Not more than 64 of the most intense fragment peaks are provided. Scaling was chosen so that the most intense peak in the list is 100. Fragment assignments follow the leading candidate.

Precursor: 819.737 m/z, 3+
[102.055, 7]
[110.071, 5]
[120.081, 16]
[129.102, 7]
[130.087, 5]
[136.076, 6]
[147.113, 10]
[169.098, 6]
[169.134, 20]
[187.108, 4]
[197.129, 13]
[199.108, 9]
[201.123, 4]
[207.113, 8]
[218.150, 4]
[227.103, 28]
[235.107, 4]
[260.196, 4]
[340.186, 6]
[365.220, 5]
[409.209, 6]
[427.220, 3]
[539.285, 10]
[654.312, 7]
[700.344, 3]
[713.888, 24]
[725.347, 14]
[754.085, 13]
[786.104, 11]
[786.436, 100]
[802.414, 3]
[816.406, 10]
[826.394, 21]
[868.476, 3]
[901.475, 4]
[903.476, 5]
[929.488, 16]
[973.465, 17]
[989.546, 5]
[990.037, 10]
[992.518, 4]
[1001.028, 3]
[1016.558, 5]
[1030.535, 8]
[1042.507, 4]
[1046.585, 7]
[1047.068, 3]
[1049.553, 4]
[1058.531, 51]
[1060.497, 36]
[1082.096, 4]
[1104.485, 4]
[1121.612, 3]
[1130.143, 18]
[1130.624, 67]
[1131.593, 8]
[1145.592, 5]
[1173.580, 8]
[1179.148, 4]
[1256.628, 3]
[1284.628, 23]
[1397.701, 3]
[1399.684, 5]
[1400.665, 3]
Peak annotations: 147.113 y1; 218.150 y2; 365.220 y3; 539.285 y5; 654.312 y6; 725.347 y7; 826.394 y8; 973.465 y9; 1060.497 y10; 1173.580 y11; 1399.684 y13; 700.344 y13++; 235.107 b2; 816.406 b6; 929.488 b7; 1058.531 b8; 1284.628 b10; 1397.701 b11; 129.102 y1-H2O; 130.087 y1-NH3; 201.123 y2-NH3; 207.113 a2; 1030.535 a8; 1256.628 a10; 340.186 int(LEP); 427.220 int(PEIS); 102.055 E immonium; 120.081 F immonium; 136.076 Y immonium
Interpretation: SFYRYVLEPEISFTADSSFAK
Probability correct: 0.99
Backbone bonds with an ion: 14 of 20 | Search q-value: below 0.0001 | Protein: UDP-glucose:glycoprotein glucosyltransferase 1 (Uggt1, Q6P5E4) | Measured neutral mass: 2456.189 Da | Residues whose order the peaks leave open: S1-F2, Y3-V6, P9-E10

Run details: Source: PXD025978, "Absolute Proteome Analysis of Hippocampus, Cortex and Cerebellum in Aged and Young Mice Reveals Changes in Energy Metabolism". The sample comes from Mus musculus. Recorded for this sample: strain: C57BL/10J; extract: SDS lysate, MED FASP LysC and trypsin digest. Cleavage enzyme: trypsin. Instrument: Q Exactive HF, HCD.